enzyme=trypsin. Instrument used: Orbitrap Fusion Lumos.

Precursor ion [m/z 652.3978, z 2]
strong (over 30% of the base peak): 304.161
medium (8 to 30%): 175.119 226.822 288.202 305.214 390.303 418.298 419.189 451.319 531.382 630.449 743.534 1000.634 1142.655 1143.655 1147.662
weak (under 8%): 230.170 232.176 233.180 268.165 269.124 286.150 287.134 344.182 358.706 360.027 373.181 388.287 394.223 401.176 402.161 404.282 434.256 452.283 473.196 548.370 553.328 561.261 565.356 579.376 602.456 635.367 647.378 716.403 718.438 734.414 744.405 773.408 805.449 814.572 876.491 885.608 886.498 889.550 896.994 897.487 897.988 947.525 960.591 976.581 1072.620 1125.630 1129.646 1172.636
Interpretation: (+304.21)-ILVIAADER
Posterior probability: 0.99
PTMs: a TMTpro tag on the N-terminus | Error: -1.6 ppm | Share of listed intensity explained: 56% | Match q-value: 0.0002
Interpreted peaks:
y1 175.119
y2-18 286.150
y2-17 287.134
y2 304.161
cleaved tag 305.214
a1 390.303
y3-18 401.176
y3-17 402.161
b1 418.298
y3 419.189
y4-17 473.196
b2 531.382
y5 561.261
a3 602.456
b3 630.449
b4 743.534
y7 773.408
b5 814.572
b6 885.608
y8 886.498
b7 1000.634